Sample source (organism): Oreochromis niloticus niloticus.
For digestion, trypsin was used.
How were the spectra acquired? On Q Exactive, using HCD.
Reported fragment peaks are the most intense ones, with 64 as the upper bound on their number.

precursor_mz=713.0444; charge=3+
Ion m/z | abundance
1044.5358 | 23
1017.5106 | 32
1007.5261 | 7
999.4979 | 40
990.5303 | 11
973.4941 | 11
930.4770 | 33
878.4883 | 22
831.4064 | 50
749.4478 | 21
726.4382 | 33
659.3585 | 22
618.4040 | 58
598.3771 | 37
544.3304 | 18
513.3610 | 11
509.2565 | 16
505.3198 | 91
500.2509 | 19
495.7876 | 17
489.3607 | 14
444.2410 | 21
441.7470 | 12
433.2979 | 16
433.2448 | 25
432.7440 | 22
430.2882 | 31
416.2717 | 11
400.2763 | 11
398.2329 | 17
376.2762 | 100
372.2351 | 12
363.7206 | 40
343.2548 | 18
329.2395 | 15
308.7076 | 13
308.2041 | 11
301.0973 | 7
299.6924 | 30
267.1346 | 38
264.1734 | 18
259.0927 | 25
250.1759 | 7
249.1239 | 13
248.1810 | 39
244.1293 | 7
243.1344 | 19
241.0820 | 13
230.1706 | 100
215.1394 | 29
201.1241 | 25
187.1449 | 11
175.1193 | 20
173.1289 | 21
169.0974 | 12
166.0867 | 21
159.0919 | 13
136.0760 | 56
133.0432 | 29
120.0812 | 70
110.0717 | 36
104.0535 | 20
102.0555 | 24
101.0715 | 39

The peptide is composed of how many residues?
15 amino acid residues.

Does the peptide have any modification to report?
Yes, it bears a TMT 6/10/11-plex tag on the N-terminus, deamidation on N4 and a TMT 6/10/11-plex tag on K15.

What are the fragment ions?
- y1 +K(tmt), 376.2762
- y2 +E, 505.3198
- y3 +I, 618.4040
- y4 +M, 749.4478
- y5 +E, 878.4883
- y6 +E, 1007.5261
- b1 +(tmt)-V, 329.2395
- b2 +S, 416.2717
- b3 +Q, 544.3304
- b4 +N(deam), 659.3585
- b6 +GD, 831.4064
- b7 +V, 930.4770
- b8 +S, 1017.5106
- b8-H2O, 999.4979
- immonium Q, 101.0715
- immonium E, 102.0555
- immonium M, 104.0535
- cleaved tag, 230.1706

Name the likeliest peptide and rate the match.
(tmt)-VSQN(deam)GDVSIEEMIEK(tmt) [99%]